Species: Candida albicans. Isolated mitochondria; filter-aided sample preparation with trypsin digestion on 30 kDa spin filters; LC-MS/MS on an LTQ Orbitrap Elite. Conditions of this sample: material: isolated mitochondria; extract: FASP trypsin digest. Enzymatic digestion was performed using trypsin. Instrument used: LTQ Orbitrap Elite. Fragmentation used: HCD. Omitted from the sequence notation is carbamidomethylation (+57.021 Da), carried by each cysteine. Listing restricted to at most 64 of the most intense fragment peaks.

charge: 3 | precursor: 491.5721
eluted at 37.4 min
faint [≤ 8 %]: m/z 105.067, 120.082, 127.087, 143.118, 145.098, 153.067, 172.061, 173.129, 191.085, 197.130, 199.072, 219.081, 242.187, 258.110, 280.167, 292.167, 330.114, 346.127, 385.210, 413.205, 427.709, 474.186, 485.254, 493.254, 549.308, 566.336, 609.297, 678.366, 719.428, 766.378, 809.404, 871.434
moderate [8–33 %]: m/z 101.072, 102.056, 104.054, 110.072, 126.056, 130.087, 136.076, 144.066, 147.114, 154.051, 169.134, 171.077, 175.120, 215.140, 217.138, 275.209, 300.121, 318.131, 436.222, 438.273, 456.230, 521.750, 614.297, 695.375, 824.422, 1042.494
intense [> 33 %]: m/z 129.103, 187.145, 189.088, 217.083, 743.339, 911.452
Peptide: SETLMSEEQYKK
P(correct): 99%
Calculated mass: 1471.6865 Da; Precursor error: +5.4 ppm; Share of listed intensity explained: 52%; Cleavages seen: 10 of 11; Species: Candida albicans; Observed mass: 1471.694 Da
Ions assigned:
101.072: immonium Q
102.056: immonium E
104.054: immonium M
129.103: y(1)-H2O
130.087: y(1)-NH3
136.076: immonium Y
147.114: y(1)
189.088: a(2)
199.072: b(2)-H2O
217.083: b(2)
275.209: y(2)
300.121: b(3)-H2O
318.131: b(3)
346.127: int. SEE
413.205: b(4)-H2O
438.273: y(3)
456.230: y(7)++
474.186: int. SEEQ
521.750: y(8)++
549.308: y(4)-NH3
566.336: y(4)
695.375: y(5)
824.422: y(6)
911.452: y(7)
1042.494: y(8)